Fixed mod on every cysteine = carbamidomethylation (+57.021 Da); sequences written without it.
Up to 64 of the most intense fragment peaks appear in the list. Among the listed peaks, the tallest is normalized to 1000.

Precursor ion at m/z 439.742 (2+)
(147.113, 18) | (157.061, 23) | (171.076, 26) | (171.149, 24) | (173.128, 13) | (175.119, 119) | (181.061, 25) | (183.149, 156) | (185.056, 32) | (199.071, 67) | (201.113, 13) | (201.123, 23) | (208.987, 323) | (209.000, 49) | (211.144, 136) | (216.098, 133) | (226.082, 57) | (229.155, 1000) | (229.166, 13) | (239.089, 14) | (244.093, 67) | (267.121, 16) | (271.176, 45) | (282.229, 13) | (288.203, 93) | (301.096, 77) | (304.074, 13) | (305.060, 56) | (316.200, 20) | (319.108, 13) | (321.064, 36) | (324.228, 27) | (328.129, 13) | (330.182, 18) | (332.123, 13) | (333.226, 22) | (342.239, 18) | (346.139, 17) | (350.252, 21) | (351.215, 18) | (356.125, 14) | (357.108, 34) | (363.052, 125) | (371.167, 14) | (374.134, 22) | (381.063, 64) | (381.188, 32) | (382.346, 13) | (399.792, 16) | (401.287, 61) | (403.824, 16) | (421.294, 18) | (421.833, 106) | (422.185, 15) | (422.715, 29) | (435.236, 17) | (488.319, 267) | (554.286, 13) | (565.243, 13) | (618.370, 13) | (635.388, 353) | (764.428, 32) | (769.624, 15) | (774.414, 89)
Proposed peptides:
* NEFSILR: 0.99
Modified residues: none | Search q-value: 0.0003 | Measured neutral mass: 877.469 Da | Order taken from the database: none
Annotated peaks: [(635.388, "y5"), (488.319, "y4"), (216.098, "a2"), (175.119, "y1"), (288.203, "y2"), (244.093, "b2"), (401.287, "y3"), (226.082, "b2-H2O"), (271.176, "y2-NH3"), (764.428, "y6"), (374.134, "b3-NH3")]

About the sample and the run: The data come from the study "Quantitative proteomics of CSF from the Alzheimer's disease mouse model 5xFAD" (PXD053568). The specimen is from Mus musculus. Sample conditions: material: cerebrospinal fluid. The proteins were cleaved with trypsin. Mass spectrometer: Q Exactive HF. Fragmentation method: HCD.